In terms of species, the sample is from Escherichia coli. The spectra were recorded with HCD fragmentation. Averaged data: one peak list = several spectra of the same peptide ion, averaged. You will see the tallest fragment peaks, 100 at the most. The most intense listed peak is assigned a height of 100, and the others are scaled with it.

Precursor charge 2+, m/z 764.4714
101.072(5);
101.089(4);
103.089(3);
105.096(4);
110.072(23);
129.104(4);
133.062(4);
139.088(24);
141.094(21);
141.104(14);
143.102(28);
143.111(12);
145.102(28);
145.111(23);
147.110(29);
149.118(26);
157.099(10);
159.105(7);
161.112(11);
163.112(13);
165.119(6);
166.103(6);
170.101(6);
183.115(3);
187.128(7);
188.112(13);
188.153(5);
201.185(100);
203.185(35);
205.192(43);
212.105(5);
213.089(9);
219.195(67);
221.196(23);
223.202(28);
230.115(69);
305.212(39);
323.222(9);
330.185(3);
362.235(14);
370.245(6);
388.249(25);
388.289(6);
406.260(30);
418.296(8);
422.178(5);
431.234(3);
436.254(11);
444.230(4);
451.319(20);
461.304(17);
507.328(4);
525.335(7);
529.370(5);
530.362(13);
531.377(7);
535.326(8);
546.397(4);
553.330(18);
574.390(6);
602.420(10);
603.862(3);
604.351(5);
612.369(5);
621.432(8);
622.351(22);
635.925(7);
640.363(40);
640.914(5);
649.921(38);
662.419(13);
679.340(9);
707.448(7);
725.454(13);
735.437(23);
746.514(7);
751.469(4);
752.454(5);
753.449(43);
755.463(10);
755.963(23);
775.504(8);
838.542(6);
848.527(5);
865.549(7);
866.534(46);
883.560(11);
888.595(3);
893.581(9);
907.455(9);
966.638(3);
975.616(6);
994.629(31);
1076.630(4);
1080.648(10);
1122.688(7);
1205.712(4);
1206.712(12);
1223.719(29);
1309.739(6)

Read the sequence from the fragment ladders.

A precursor at m/z 764.4714 with charge 2+ means a neutral mass of 1526.928 Da.

y series, C-terminal end first, starting from the mass of water plus a proton (19.018):
y1 133.062: +114.044 = N
y2 230.115: +97.053 = P
y3 662.419: +432.304 = K(+304.21)
y4 775.504: +113.085 = L/I
y5 888.595: +113.091 = L/I
y6 975.616: +87.021 = S
y7 1122.688: +147.072 = F
The last y ion falls 405.25 short of MH+, which corresponds to T with the terminal +304.21

b series, N-terminal residue first, counted from a proton (1.007):
b1 406.260: +405.253 = T with the terminal +304.21
b2 553.330: +147.070 = F
b3 640.363: +87.033 = S
b4 753.449: +113.086 = L/I
b5 866.534: +113.085 = L/I
Interval from the last b ion to the full peptide (MH+ less H2O): 643.39 = an open gap

Result: (itraq8)-TFSIIK(itraq8)PN, 1526.928 Da (calculated). The masses do not tell L from I, so that choice is not read from the ladders.

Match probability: 0.99
Explained peaks:
  133.062 y1+
  212.105 y2-H2O+
  213.089 y2-NH3+
  230.115 y2+
  305.212 tag ion
  388.249 y4++
  406.260 b1+
  525.335 a2+
  535.326 b2-H2O+
  553.330 b2+
  612.369 a3+
  622.351 b3-H2O+
  640.363 b3+
  640.914 b6-H2O++
  649.921 b6++
  662.419 y3+
  725.454 a4+
  735.437 b4-H2O+
  746.514 internal SIIK(itraq8)
  753.449 b4+
  755.463 p-H2O++
  755.963 p-NH3++
  775.504 y4+
  838.542 a5+
  848.527 b5-H2O+
  866.534 b5+
  888.595 y5+
  975.616 y6+
  1122.688 y7+